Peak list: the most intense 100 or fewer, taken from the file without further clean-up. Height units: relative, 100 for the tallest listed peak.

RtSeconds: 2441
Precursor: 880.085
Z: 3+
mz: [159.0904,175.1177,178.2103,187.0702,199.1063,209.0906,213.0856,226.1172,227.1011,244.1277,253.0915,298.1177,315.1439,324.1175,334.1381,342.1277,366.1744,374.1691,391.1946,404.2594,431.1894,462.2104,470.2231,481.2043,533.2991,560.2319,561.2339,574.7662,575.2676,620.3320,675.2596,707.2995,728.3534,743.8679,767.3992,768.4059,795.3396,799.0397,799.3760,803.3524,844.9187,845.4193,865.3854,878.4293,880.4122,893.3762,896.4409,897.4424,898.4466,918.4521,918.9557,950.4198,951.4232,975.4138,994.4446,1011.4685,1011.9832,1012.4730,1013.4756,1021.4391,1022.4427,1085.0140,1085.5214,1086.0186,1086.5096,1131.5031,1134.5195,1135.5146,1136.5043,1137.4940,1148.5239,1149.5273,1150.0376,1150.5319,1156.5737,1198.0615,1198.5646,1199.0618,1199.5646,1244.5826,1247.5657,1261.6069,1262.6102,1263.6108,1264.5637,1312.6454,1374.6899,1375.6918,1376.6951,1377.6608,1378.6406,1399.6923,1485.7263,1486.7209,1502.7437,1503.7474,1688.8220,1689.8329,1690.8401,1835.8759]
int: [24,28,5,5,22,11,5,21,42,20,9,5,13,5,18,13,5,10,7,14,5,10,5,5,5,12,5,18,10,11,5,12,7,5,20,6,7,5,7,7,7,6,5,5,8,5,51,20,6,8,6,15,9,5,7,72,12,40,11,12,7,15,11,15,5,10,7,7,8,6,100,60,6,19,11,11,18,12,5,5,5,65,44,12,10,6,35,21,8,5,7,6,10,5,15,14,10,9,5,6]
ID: KDPEFGEFWQIIHDEFSETKR, probability 0.99
PTMs: none
Theoretical neutral mass: 2637.2500 Da
Explained intensity: 85%
Bonds covered: 15 of 20
Protein match: Phosphoenolpyruvate carboxylase (Fjoh_2806, A5FG47)
Residues: 762-782
Protein's organism: Flavobacterium johnsoniae
Neutral mass: 2637.233 Da
Order taken from the database: K1-D2, P3-E4, F5-E7, T19-K20
Peaks accounted for:
  175.1177 y1 +R
  404.2594 y3 +TK
  533.2991 y4 +E
  620.3320 y5 +S
  767.3992 y6 +F
  896.4409 y7 +E
  1011.4685 y8 +D
  1148.5239 y9 +H
  574.7662 y9 2+
  1261.6069 y10 +I
  1374.6899 y11 +I
  1502.7437 y12 +Q
  1688.8220 y13 +W
  844.9187 y13 2+
  918.4521 y14 2+ +F
  1085.0140 y17 2+ +FGE
  1198.0615 y19 2+ +PE
  799.0397 y19 3+
  244.1277 b2 +KD
  470.2231 b4 +PE
  803.3524 b7 +FGE
  950.4198 b8 +F
  1136.5043 b9 +W
  1264.5637 b10 +Q
  878.4293 y7-H2O
  994.4446 y8-NH3
  1131.5031 y9-NH3
  1244.5826 y10-NH3
  1485.7263 y12-NH3
  226.1172 b2-H2O
  227.1011 b2-NH3
  187.0702 int GE
  213.0856 int DP
  253.0915 int HD
  315.1439 int WQ
  324.1175 int DPE-H2O
  334.1381 int EFG
  342.1277 int DPE
  366.1744 int IHD
  374.1691 int PEF
  431.1894 int PEFG
  462.2104 int FWQ
  481.2043 int FGEF
  560.2319 int PEFGE
  707.2995 int PEFGEF
  159.0904 imm W
  561.2339 int PEFGE 13C
  575.2676 y9 2+ 13C
  768.4059 y6 13C
  799.3760 y19 3+ 13C
  845.4193 y13 2+ 13C
  897.4424 y7 13C
  898.4466 y7 13C2
  918.9557 y14 2+ 13C
  951.4232 b8 13C
  1012.4730 y8 13C
  1013.4756 y8 13C2
  1085.5214 y17 2+ 13C
  1086.0186 y17 2+ 13C2
  1149.5273 y9 13C
  1150.5319 y9 13C2
  1198.5646 y19 2+ 13C
  1199.0618 y19 2+ 13C2
  1199.5646 y19 2+ 13C3
  1262.6102 y10 13C
  1263.6108 y10 13C2
  1375.6918 y11 13C
  1376.6951 y11 13C2
  1486.7209 y12-NH3 13C
  1503.7474 y12 13C
  1689.8329 y13 13C
  1690.8401 y13 13C2

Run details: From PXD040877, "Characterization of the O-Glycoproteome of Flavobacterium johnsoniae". This one is from Flavobacterium johnsoniae UW101. Conditions of this sample: strain: UW101; material: soluble fraction; extract: SDS-PAGE gel bands, trypsin digest. The protease here was trypsin. The mass spectrometer used for acquisition was Orbitrap Fusion Lumos.